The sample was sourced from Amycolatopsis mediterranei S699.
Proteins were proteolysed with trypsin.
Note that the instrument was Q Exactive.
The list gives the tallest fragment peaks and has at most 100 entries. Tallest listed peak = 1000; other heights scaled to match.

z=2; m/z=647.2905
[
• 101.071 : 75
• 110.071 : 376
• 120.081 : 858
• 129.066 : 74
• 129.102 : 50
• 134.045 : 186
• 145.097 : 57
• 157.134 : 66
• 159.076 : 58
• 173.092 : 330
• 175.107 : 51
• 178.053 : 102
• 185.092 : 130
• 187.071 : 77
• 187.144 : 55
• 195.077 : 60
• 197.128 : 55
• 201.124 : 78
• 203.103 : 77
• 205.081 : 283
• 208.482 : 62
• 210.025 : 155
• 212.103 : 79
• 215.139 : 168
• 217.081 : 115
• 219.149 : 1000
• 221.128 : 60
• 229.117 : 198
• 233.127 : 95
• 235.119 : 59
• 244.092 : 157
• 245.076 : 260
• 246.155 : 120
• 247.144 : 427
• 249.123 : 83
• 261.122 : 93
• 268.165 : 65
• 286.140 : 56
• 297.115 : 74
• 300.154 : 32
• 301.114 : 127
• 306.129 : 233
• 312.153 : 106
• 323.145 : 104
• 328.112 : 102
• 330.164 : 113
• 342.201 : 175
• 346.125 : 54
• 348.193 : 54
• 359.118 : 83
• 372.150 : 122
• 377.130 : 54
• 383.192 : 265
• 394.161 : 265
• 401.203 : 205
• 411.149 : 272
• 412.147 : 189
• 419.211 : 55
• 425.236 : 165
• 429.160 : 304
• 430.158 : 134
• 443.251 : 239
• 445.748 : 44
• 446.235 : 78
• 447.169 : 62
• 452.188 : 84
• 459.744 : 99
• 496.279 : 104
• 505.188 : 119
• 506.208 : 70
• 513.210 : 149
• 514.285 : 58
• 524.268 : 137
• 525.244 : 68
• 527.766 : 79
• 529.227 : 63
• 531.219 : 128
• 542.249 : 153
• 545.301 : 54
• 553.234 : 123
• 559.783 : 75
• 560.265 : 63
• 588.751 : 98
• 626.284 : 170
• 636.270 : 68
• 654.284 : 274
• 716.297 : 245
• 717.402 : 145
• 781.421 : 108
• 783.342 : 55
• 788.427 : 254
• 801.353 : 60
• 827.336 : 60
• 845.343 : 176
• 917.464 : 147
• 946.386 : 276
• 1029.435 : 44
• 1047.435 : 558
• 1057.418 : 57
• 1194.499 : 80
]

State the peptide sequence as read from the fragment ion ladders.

Precursor m/z 647.2905 at 2+ works out to 1292.566 Da neutral mass.

The y ladder begins at 19.018 (water plus a proton) and is read from the C-terminus:
y1 134.045: +115.027 = D
y3 394.161: +260.116 = perhaps L/I + M(+15.99), or P + Y (order unknown)
y4 531.219: +137.058 = H
y6 716.297: +185.078 = perhaps A + N, or G + Q (order unknown)
y7 845.343: +129.046 = E
y8 946.386: +101.043 = T
y9 1047.435: +101.049 = T
y10 1194.499: +147.064 = F
Difference between MH+ and the last y ion: 99.07 = V

From a start of one proton (1.007), the b ions read from the N-terminal end:
b2 247.144: +246.137 = perhaps F + V (order unknown)
b3 348.193: +101.049 = T

Combined: VFTTE[185.078]H[260.116]D. These steps give only the mass of each gap.

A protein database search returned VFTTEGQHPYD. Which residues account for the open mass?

185.078: GQ, 185.080 by calculation
260.116: PY, 260.116 by calculation
The peptide's calculated mass is 1292.567 Da.

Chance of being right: 0.99
Matched peaks:
101.071,Q immonium
110.071,H immonium
120.081,F immonium
134.045,y1
219.149,a2
247.144,b2
323.145,int(GQH)
348.193,b3
394.161,y3
452.188,int(EGQH)
513.210,y4-H2O
531.219,y4
560.265,b5-H2O
588.751,y10-H2O^2+
716.297,y6
827.336,y7-H2O
845.343,y7
946.386,y8
1029.435,y9-H2O
1047.435,y9
1194.499,y10